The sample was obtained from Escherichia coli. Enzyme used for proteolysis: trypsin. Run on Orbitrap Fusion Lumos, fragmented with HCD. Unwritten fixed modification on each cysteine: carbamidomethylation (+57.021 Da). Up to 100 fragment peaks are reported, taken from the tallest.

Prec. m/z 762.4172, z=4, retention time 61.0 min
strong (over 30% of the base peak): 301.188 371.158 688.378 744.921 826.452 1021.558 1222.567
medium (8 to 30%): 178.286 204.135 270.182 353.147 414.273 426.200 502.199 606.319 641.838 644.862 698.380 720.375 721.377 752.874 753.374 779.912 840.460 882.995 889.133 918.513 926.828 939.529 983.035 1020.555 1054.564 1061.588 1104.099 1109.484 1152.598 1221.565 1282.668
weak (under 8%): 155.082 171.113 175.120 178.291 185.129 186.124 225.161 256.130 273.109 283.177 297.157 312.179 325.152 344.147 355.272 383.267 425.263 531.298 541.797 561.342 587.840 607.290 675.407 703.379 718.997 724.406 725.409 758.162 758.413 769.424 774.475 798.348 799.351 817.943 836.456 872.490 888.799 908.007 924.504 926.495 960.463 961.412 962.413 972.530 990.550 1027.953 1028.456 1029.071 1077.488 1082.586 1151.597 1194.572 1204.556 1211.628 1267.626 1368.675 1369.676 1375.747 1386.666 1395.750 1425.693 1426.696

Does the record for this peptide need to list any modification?
Yes - methylation on E12.

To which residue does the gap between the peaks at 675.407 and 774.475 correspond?
Here the gap is 99.068, a match for valine (V) with its residue mass of 99.068.

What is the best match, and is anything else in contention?
- VAVIGGGNTAVE(me)EALYLSNIASEVHLIHR - strong

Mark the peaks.
mz,ion
175.120,y1
312.179,y2
425.263,y3
675.407,y5
774.475,y6
990.550,y8
1061.588,y9
531.298,y9++
587.840,y10++
644.862,y11++
1375.747,y12
688.378,y12++
744.921,y13++
826.452,y14++
882.995,y15++
918.513,y16++
983.035,y17++
1054.564,y18++
703.379,y18+++
1104.099,y19++
888.799,y25+++
926.495,y26+++
171.113,b2
270.182,b3
383.267,b4
769.424,b9
840.460,b10
939.529,b11
1082.586,b12
1211.628,b13
1282.668,b14
1395.750,b15
817.943,y14-NH3++
355.272,a4
758.162,precursor-NH3++++
344.147,internal-E(me)EA
758.413,precursor-NH3++++ 13C
889.133,y25+++ 13C
926.828,y26+++ 13C

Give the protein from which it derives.
Thioredoxin reductase (trxB, P0A9P5), residues 149 to 177.

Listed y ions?
y1, y2, y3, y5, y6, y8, y9, y10, y11, y12, y13, y14, y15, y16, y17, y18, y19, y25 and y26.